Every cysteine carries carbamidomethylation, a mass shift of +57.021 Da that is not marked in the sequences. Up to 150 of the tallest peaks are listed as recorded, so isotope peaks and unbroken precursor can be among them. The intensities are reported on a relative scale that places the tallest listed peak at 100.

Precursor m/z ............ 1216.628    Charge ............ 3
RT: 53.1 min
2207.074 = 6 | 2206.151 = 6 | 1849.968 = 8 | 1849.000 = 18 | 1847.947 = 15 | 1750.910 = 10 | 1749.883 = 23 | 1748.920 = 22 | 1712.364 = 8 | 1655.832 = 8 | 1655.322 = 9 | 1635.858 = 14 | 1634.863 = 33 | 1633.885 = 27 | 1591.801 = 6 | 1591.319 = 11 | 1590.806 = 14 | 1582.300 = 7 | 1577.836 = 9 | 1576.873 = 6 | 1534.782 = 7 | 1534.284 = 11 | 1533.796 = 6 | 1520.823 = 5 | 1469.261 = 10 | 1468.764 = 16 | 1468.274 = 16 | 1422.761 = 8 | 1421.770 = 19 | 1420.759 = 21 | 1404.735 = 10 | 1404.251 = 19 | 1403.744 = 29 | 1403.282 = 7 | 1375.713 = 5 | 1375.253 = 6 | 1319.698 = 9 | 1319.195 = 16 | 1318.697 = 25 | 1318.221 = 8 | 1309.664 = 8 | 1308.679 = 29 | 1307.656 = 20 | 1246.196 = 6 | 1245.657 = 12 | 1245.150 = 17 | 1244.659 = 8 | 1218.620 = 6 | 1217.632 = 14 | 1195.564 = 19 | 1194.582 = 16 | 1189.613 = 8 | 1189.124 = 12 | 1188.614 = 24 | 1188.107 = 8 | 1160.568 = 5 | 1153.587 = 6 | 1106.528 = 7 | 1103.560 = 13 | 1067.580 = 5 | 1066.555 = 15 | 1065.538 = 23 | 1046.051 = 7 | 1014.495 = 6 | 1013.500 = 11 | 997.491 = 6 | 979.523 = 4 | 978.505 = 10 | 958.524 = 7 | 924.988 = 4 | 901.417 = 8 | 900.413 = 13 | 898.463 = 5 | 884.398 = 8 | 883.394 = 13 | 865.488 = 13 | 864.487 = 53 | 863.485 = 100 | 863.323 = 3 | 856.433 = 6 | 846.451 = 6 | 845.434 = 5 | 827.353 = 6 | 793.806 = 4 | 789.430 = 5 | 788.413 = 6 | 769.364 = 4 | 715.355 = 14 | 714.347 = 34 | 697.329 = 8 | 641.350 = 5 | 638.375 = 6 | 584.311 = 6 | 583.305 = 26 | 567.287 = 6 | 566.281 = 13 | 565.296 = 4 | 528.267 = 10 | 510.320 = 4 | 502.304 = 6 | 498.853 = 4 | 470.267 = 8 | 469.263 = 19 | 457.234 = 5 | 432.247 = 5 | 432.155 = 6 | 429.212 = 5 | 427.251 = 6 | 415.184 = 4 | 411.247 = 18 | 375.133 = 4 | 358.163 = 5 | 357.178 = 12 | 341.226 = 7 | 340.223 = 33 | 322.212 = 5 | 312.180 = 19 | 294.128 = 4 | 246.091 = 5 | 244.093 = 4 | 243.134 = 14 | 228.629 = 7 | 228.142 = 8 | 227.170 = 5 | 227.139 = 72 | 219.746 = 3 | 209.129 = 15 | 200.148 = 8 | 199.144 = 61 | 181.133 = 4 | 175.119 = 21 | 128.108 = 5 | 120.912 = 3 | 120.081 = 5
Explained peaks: y(1) 175.119, y(2) 312.180, y(3) 411.247, y(4) 510.320, y(5) 638.375, y(7) 863.485, y(7)(2+) 432.247, y(8) 978.505, y(9) 1065.538, y(10) 1194.582, y(11) 1307.656, y(12) 1420.759, y(14) 1576.873, y(15) 1633.885, y(16) 1748.920, y(17) 1847.947, y(22)(2+) 1188.107, y(23)(2+) 1244.659, y(30)(3+) 1103.560, b(2) 227.139, b(3) 340.223, b(4) 469.263, b(5) 583.305, b(6) 714.347, b(8) 900.413, b(9) 1013.500, b(10) 1160.568, y(7)-NH3 846.451, y(12)-NH3 1403.744, y(24)-NH3(2+) 1309.664, b(2)-H2O 209.129, b(3)-H2O 322.212, b(5)-H2O 565.296, b(5)-NH3 566.281, b(6)-NH3 697.329, b(8)-NH3 883.394, a(2) 199.144, int LE 243.134, int EN 244.093, int NM 246.091, int LEN 357.178, int DEI 358.163, int ENM 375.133, int AVDE 415.184, int NMEG 432.155, imm F 120.081, a(2) M+1 200.148, b(2) M+1 228.142, b(3) M+1 341.226, b(4) M+1 470.267, b(5)-NH3 M+1 567.287, b(5) M+1 584.311, b(6) M+1 715.355, y(7) M+1 864.487, y(7) M+2 865.488, b(8)-NH3 M+1 884.398, b(8) M+1 901.417, b(9) M+1 1014.495, y(23)(2+) M+1 1245.150, y(23)(2+) M+2 1245.657, y(12)-NH3 M+1 1404.735, y(12) M+1 1421.770, y(12) M+2 1422.761
Interpretation: [+42.0106]-ALLENMEGLFLAVDEIVDGGVILESDPQQVVHR
Probability correct: 90%
Mods: acetylation on the N-terminus | Molecular formula: C161H259N41O53S | Calculated monoisotopic mass: 3646.8553 Da | Cleavages seen: 24 of 32 | Protein's organism: Homo sapiens | Precursor neutral mass: 3646.862 Da | Order not shown by the fragments: A1-L2, E7-G8, A12-I16, G20-V21, P27-Q28

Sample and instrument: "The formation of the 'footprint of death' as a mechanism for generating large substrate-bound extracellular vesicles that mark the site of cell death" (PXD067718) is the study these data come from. The origin of the sample is Homo sapiens. Sample conditions: strain: A431; treatment: BH3-mimetic cocktail (ABT-737 plus S63845); dose: 2.5 µM ABT-737, 0.5 µM S63845. Proteins were subjected to digestion with trypsin. Fragment spectra were generated by HCD and measured on Orbitrap Eclipse.